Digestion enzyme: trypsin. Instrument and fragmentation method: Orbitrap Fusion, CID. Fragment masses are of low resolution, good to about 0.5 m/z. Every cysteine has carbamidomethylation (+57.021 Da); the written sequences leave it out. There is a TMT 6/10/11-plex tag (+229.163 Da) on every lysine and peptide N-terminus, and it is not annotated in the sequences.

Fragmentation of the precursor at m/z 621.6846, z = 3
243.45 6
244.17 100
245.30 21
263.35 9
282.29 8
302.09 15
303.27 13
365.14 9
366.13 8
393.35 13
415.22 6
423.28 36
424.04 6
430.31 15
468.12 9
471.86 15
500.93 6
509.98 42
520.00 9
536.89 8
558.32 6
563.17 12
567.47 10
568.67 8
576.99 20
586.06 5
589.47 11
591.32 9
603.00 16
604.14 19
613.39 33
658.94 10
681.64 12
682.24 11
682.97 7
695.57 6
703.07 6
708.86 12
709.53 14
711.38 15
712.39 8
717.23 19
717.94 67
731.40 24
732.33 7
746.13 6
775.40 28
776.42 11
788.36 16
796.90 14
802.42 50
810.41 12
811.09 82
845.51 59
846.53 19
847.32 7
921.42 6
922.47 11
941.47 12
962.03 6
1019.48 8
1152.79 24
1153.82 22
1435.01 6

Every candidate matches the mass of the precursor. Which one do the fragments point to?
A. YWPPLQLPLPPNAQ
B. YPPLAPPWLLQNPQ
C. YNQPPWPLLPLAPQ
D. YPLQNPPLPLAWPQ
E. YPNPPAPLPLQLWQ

The answer is D.

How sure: confident, 99%
Interpreted peaks:
244.17 → y2
365.14 → a1
393.35 → b1
423.28 → b5^2
430.31 → y3
500.93 → y9-H2O^2
576.99 → b8^2
682.24 → b10^2
711.38 → y6
712.39 → y6 iso1
731.40 → b4
732.33 → b4 iso1
810.41 → b12^2
845.51 → b5
846.53 → b5 iso1
921.42 → y8
1152.79 → b8
1153.82 → b8 iso1